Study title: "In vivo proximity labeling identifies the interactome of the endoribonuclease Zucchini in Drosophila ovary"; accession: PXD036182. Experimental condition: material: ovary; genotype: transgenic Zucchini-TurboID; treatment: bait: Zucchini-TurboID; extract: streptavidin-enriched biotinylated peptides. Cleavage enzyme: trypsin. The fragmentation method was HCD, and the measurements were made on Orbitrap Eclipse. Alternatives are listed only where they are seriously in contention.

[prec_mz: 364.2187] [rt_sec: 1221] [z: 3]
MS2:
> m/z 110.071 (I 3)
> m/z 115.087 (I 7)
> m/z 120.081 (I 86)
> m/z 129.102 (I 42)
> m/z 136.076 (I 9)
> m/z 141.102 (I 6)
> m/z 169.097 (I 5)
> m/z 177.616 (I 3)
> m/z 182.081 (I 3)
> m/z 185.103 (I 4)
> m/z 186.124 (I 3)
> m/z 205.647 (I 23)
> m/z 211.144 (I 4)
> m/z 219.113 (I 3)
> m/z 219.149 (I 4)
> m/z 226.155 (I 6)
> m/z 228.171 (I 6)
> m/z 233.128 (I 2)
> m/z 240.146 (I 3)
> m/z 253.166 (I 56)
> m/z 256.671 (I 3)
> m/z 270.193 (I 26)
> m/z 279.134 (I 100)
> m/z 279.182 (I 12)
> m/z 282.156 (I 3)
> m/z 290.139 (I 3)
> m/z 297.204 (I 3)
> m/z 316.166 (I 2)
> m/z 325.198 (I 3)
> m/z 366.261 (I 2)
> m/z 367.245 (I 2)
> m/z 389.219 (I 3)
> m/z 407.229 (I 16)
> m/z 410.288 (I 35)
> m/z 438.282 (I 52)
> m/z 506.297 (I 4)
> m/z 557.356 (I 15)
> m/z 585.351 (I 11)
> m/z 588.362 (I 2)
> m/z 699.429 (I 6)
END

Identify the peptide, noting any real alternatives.
  LRPAFVKPY (confidence 0.99)

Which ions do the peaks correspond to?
{"y2": 279.134, "F immonium": 120.081, "b2-NH3": 253.166, "b4": 438.282, "a4": 410.288, "b2": 270.193, "y3": 407.229, "a5": 557.356, "b5": 585.351, "Y immonium": 136.076, "int PA-CO": 141.102, "int KP": 226.155, "int VK": 228.171, "int PA": 169.097, "y4": 506.297, "y3-H2O": 389.219, "int AF": 219.113, "int RPA": 325.198, "y1": 182.081, "b3": 367.245, "int PAF": 316.166}

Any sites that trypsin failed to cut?
No, none.

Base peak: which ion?
m/z: 279.134 | Ion: y2 | Description: the last 2 residues (PY), charge 1+

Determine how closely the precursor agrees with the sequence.
With a calculated m/z of 364.2184, the error comes to +0.7 ppm.